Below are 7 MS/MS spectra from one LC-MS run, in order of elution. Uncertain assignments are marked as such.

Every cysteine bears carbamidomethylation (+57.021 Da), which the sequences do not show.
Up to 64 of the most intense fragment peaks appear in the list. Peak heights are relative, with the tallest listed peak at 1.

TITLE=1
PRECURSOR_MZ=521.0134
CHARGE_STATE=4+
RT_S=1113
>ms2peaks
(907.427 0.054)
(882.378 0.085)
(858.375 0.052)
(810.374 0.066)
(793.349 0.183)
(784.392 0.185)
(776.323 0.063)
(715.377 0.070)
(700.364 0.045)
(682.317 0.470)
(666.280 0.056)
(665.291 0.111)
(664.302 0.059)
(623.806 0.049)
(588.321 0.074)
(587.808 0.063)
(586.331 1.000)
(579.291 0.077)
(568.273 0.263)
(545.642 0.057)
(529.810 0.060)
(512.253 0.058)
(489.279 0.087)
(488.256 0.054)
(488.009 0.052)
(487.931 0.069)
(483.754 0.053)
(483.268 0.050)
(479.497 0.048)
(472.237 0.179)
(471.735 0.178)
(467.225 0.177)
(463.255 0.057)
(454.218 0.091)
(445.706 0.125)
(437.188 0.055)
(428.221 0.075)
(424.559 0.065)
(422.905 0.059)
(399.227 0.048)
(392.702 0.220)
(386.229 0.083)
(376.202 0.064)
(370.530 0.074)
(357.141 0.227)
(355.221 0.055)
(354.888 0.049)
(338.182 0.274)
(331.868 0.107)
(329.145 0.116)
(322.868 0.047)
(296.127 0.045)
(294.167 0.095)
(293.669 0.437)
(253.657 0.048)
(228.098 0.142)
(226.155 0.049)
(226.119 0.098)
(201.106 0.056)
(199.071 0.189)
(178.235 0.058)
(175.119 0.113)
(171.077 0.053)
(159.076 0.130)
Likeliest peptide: KKPTS[+79.9663]PVKPMPQNTEYR
ID confidence: 75%
Alternative assignments: KKPT[+79.9663]SPVKPMPQNTEYR (15%)
The peaks do not settle the modification site.
Explained peaks (top candidate): 175.119: y1 | 338.182: y2 | 467.225: y3 | 568.273: y4 | 682.317: y5 | 810.374: y6 | 907.427: y7 | 454.218: y7^2+ | 587.808: b10^2+ | 424.559: b11^3+ | 700.364: b12^2+ | 664.302: y5-18 | 665.291: y5-17 | 793.349: y6-17 | 445.706: y7-17^2+ | 579.291: b10-17^2+

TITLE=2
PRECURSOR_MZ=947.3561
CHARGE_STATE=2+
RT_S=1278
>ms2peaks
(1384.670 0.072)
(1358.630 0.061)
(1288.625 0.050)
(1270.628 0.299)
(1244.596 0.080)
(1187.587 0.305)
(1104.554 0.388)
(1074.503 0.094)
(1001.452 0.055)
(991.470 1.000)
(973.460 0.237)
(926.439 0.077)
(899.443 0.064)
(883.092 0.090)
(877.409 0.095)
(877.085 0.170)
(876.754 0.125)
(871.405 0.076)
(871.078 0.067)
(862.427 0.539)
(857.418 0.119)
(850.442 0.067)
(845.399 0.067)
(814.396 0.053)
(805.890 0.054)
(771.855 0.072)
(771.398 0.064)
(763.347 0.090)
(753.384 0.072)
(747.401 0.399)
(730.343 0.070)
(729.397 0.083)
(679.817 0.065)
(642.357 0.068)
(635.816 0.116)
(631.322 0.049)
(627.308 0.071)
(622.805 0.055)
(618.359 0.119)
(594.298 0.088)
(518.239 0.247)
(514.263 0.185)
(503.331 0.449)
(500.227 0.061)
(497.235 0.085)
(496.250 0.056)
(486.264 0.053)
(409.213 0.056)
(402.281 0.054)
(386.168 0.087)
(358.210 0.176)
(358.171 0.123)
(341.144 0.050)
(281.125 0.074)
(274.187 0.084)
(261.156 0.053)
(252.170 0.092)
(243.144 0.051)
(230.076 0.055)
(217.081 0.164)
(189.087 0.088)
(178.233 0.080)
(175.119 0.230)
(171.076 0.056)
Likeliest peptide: SETSS[+79.9663]NPSS[+79.9663]PEICPNK
ID confidence: 25%
Alternative assignments: SETSSNPS[+79.9663]S[+79.9663]PEICPNK (20%); SET[+79.9663]SSNPSS[+79.9663]PEICPNK (10%); SETS[+79.9663]SNPSS[+79.9663]PEICPNK (10%)
The peaks do not settle the modification site.
Explained peaks (top candidate): 261.156: y2 | 358.210: y3 | 518.239: y4 | 631.322: y5 | 857.418: y7 | 217.081: b2 | 243.144: y2-18 | 500.227: y4-18 | 926.439: y8-98 | 189.087: a2

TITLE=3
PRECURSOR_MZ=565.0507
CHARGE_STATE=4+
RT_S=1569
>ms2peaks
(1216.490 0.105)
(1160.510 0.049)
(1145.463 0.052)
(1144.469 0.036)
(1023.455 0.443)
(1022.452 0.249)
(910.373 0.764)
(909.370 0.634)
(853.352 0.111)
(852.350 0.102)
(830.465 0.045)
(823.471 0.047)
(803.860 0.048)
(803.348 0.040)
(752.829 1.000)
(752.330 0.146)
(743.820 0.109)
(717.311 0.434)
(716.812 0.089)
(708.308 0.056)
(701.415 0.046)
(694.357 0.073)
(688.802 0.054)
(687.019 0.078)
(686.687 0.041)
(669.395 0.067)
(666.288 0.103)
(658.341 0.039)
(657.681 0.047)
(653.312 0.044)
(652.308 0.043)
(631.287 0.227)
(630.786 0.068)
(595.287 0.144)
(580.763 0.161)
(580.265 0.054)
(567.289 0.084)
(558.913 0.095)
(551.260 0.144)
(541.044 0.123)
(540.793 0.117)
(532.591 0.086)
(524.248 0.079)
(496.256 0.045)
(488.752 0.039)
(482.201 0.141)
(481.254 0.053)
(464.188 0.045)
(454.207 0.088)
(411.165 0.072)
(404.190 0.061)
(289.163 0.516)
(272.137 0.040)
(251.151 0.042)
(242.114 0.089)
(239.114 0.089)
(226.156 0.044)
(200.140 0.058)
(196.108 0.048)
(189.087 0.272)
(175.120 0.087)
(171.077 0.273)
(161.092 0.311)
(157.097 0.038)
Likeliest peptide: AKS[+79.9663]PMPKSPVEEVKPKPEAK
ID confidence: 35%
Alternative assignments: AKSPMPKS[+79.9663]PVEEVKPKPEAK (25%)
The peaks do not settle the modification site.
Explained peaks (top candidate): 669.395: y6 | 686.687: y18^3+ | 200.140: b2 | 464.188: b4 | 454.207: b8^2+ | 823.471: y15-17^2+ | 803.348: b7-17 | 687.019: y18^3+ M+1

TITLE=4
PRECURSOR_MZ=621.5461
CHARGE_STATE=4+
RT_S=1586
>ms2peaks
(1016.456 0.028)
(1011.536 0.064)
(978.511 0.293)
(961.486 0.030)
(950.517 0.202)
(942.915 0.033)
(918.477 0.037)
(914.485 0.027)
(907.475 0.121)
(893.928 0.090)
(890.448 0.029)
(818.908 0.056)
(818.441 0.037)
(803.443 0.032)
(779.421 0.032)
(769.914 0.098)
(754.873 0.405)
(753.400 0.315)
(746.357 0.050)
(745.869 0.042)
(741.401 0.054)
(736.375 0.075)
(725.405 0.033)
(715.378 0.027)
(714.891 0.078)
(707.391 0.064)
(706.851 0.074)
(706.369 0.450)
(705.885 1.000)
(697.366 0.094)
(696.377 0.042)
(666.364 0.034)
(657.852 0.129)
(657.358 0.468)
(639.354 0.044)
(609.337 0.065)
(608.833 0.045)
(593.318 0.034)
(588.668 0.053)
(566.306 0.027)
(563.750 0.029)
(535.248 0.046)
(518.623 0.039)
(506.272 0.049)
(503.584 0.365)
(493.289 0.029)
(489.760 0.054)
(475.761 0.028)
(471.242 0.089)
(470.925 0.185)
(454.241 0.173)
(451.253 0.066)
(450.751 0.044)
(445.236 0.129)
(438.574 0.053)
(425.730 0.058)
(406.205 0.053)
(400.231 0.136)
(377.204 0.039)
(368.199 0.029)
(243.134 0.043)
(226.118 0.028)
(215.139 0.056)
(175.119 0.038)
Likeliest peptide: LEEVKPVVEVHHQS[+79.9663]EQESSGR
ID confidence: 90%
Alternative assignments: none
Formula: C101H164N31O40P
Explained peaks: 175.119: y1 | 406.205: y4 | 535.248: y5 | 942.915: y16^2+ | 243.134: b2 | 471.242: b4 | 563.750: y10-98^2+ | 893.928: y16-98^2+ | 215.139: a2

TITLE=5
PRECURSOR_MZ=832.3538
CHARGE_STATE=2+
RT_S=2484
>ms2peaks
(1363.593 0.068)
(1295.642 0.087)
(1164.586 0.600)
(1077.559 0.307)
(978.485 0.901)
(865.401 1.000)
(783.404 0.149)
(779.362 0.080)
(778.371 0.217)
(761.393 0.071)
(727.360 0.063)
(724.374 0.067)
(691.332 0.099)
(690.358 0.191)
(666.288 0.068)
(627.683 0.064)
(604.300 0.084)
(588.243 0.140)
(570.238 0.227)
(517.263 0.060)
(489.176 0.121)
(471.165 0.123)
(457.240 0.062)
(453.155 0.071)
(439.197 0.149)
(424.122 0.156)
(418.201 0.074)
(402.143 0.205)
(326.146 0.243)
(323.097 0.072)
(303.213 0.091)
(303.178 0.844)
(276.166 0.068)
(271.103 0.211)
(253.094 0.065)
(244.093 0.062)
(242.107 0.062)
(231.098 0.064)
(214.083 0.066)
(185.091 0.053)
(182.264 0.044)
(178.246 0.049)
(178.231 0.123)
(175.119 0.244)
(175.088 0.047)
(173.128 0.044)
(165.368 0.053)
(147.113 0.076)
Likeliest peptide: SGS[+79.9663]GMSVISSSSVDQR
ID confidence: 65%
Alternative assignments: S[+79.9663]GSGMSVISSSSVDQR (35%)
The peaks do not settle the modification site.
Explained peaks (top candidate): 175.119: y1 | 303.178: y2 | 418.201: y3 | 517.263: y4 | 604.300: y5 | 691.332: y6 | 778.371: y7 | 865.401: y8 | 978.485: y9 | 1077.559: y10 | 1164.586: y11 | 1295.642: y12 | 214.083: b3-98 | 271.103: b4-98 | 402.143: b5-98 | 489.176: b6-98 | 588.243: b7-98 | 244.093: internal-DQ

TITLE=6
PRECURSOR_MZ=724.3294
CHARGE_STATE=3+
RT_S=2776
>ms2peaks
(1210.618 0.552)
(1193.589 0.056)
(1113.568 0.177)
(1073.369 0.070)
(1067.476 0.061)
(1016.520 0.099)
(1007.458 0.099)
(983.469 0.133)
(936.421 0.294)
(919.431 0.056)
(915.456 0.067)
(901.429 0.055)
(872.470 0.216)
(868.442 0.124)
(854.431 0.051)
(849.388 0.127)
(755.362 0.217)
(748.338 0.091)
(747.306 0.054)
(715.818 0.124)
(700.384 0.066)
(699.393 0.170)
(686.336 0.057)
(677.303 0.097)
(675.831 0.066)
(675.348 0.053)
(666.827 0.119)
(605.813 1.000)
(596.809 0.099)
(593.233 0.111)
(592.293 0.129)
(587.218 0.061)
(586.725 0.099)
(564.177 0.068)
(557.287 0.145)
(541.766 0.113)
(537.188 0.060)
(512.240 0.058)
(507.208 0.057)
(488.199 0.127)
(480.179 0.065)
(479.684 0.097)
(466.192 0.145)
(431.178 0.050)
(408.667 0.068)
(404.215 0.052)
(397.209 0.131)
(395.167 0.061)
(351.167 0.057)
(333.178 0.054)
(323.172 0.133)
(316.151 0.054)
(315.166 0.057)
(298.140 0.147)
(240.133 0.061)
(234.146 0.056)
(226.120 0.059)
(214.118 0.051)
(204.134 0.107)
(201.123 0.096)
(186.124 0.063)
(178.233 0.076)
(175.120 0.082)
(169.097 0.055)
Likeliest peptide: NKSVS[+79.9663]PTVNPMSTAMQNER
ID confidence: 70%
Alternative assignments: NKSVSPT[+79.9663]VNPMSTAMQNER (10%); NKS[+79.9663]VSPTVNPMSTAMQNER (10%)
The peaks do not settle the modification site.
Explained peaks (top candidate): 175.120: y1 | 677.303: y5 | 748.338: y6 | 849.388: y7 | 936.421: y8 | 1007.458: b9 | 226.120: b2-17

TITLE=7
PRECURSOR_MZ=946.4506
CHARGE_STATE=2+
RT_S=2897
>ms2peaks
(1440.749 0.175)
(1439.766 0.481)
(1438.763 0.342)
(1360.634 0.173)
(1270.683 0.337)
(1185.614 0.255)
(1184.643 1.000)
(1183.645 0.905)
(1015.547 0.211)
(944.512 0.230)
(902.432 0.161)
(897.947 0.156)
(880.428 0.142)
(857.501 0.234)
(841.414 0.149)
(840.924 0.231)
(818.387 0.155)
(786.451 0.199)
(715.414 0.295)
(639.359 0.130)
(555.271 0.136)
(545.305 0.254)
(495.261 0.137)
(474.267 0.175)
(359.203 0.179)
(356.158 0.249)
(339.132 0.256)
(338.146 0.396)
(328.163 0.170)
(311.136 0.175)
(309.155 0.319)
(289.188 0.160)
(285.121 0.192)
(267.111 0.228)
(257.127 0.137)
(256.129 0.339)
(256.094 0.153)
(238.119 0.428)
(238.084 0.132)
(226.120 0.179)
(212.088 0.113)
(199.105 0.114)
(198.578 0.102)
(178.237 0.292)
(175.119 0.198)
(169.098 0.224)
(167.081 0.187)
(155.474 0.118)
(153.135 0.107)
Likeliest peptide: QSS[+79.9663]APASPAASAAGLAGQAAK
ID confidence: 70%
Alternative assignments: QS[+79.9663]SAPASPAASAAGLAGQAAK (30%)
The peaks do not settle the modification site.
Explained peaks (top candidate): 289.188: y3 | 474.267: y5 | 545.305: y6 | 715.414: y8 | 786.451: y9 | 857.501: y10 | 944.512: y11 | 1015.547: y12 | 1183.645: y14 | 1270.683: y15 | 1438.763: y17 | 285.121: b3-98 | 356.158: b4-98 | 238.119: internal-PAS-18 | 256.129: internal-PAS | 257.127: internal-AGQ | 328.163: internal-AGQA | 1184.643: y14 M+1 | 1439.766: y17 M+1

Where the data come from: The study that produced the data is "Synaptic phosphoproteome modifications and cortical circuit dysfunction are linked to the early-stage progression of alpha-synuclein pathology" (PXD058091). The sample material stems from Mus musculus. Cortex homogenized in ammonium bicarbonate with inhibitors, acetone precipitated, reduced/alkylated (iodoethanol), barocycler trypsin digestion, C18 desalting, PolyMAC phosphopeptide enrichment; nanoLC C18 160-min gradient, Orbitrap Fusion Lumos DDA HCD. Sample conditions: strain: C57; material: sensorimotor cortex homogenate; treatment: monomeric alpha-synuclein (control); time: 3 months post-injection; extract: phosphopeptide enrichment (PolyMAC). The proteins had been digested by trypsin. Spectra were recorded on Orbitrap Fusion Lumos using HCD fragmentation.